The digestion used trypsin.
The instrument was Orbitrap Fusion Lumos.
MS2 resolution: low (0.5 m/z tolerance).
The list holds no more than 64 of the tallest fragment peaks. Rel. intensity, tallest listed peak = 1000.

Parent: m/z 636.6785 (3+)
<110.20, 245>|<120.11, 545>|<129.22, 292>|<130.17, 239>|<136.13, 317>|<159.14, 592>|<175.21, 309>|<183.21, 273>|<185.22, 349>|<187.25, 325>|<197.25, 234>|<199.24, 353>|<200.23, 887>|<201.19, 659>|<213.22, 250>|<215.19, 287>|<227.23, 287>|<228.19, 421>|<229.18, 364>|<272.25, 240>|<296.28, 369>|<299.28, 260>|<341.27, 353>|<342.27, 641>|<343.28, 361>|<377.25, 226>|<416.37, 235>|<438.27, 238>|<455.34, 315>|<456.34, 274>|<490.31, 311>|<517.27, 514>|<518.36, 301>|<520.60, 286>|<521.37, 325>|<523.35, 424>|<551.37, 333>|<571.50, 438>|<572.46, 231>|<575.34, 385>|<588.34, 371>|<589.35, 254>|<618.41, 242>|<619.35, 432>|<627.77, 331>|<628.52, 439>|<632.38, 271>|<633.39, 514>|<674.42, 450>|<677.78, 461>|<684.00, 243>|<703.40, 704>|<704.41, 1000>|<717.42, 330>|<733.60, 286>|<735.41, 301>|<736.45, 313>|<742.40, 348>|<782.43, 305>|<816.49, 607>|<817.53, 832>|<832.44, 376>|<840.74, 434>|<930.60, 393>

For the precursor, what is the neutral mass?
Result 1907.014 Da; calc: (m/z − 1.00728) × 3.

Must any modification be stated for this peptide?
No reportable modification.

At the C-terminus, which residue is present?
R (arginine).

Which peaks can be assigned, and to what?
175.21 -> y1 +R, 618.41 -> y6, 832.44 -> y8 +VD, 551.37 -> y10²⁺ +RL, 588.34 -> b11²⁺, 674.42 -> b13²⁺ +DG, 183.21 -> b2-H2O, 272.25 -> y2 or b3, 120.11 -> imm F

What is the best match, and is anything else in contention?
TVASTFSLRLVDGSTTPR, probability 0.90